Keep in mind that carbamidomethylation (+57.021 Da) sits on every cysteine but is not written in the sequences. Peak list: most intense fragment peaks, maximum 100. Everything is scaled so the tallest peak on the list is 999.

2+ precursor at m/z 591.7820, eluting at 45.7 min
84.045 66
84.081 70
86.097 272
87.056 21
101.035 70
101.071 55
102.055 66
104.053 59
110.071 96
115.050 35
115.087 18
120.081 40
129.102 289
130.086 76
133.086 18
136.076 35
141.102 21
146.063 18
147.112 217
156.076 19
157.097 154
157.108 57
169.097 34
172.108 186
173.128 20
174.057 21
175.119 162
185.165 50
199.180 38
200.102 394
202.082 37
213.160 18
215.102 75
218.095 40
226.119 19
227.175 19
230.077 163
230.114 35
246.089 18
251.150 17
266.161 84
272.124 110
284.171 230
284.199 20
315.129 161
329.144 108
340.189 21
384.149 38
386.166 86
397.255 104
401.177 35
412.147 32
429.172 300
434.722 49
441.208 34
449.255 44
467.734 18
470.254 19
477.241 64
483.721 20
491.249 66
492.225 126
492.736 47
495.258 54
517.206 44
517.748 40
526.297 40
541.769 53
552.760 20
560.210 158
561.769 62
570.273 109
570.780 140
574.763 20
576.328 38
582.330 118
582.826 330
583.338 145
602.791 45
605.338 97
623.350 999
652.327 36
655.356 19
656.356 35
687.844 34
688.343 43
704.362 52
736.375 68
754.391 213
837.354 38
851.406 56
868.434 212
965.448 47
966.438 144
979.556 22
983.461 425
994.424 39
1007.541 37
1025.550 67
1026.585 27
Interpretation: (carb)-GVDNMPELHK
Est. probability: 99%
PTMs: carbamylation on the N-terminus
Error: -0.4 ppm
From protein: PR domain zinc finger protein 2 (PRDM2, Q13029)
Residues: 1341-1350
Annotation: 623.350 y(5) | 983.461 y(8) | 200.102 b(2) | 429.172 b(4) | 129.102 y(1)-H2O | 86.097 immonium L/I | 284.171 y(2) | 147.112 y(1) | 754.391 y(6) | 868.434 y(7) | 172.108 a(2) | 230.077 int. DN | 315.129 b(3) | 560.210 b(5) | 966.438 y(8)-NH3 | 329.144 int. VDN | 397.255 y(3) | 605.338 y(5)-H2O | 110.071 immonium H | 266.161 y(2)-H2O | 130.086 y(1)-NH3 | 215.102 int. VD | 84.081 immonium K-NH3 | 101.035 b(1) | 736.375 y(6)-H2O | 84.045 immonium E-H2O | 102.055 immonium E | 104.053 immonium M | 851.406 y(7)-NH3 | 541.769 y(9)²⁺ | 434.722 y(7)²⁺ | 965.448 y(8)-H2O | 526.297 y(4) | 218.095 int. NM-CO | 202.082 int. DN-CO | 401.177 a(4) | 412.147 b(4)-NH3 | 87.056 immonium N | 340.189 int. PEL | 483.721 y(8)-NH3²⁺ | 246.089 int. NM | 251.150 int. LH

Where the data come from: Source species: Homo sapiens. Conditions of this sample: strain: U2OS; treatment: hydroxyurea; time: 2 h; extract: His10-SUMO-2 conjugate purification (denaturing). Cleaved with trypsin. Dissociation method: HCD.